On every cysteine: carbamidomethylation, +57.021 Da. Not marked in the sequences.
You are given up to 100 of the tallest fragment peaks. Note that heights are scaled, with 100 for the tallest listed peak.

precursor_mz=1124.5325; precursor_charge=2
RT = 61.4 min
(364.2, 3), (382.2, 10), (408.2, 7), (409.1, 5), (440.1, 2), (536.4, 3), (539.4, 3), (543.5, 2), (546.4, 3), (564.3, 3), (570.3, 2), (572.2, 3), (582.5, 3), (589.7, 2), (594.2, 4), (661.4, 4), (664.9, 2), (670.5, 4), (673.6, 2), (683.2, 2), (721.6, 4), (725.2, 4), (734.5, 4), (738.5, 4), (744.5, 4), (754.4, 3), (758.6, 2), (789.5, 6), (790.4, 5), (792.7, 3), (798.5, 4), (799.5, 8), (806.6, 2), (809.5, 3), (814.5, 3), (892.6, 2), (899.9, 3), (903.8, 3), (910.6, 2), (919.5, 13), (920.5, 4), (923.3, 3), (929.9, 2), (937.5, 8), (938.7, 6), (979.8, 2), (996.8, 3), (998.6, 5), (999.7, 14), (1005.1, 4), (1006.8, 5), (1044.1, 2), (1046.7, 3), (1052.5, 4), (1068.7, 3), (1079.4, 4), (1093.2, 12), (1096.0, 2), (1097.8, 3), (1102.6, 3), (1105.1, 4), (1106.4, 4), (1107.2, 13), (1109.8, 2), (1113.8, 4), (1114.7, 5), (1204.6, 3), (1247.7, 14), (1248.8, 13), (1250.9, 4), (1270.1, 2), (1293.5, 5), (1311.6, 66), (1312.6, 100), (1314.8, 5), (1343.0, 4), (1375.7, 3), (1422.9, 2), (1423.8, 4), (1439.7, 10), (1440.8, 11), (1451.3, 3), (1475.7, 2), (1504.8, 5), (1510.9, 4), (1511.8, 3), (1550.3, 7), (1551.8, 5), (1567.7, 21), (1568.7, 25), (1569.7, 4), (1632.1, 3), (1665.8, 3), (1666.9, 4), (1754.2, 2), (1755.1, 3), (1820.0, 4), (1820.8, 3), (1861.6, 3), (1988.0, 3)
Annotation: y11 (1311.6) | y14 iso1 (1568.7) | y14 (1567.7) | b8-H2O (919.5) | b2 (382.2) | y12 (1439.7) | b8 (937.5) | y8 (998.6) | a14 (1551.8) | y6 (798.5) | b6 (738.5) | b2-H2O (364.2) | b7 (809.5)
Top hit: YW(diox)LSVGAQPTDTVESM(ox)LFR, probable
Modifications: dioxidation on W2 and oxidation on M16
Elemental formula: C100H150N24O33S
Bonds covered: 7 of 18
Residues the ladder does not order: Y1-W2, L3-V5, P9-D11, T12-V13, E14-R19

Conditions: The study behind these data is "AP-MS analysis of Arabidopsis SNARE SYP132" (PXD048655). Species of origin: Arabidopsis thaliana. Recorded for this sample: material: plasma membrane fraction, GFP-trap co-immunoprecipitate. The protein sample was treated with trypsin for digestion. Spectra from LTQ Orbitrap Elite, fragmentation method CID. Fragment tolerance: 0.5 m/z.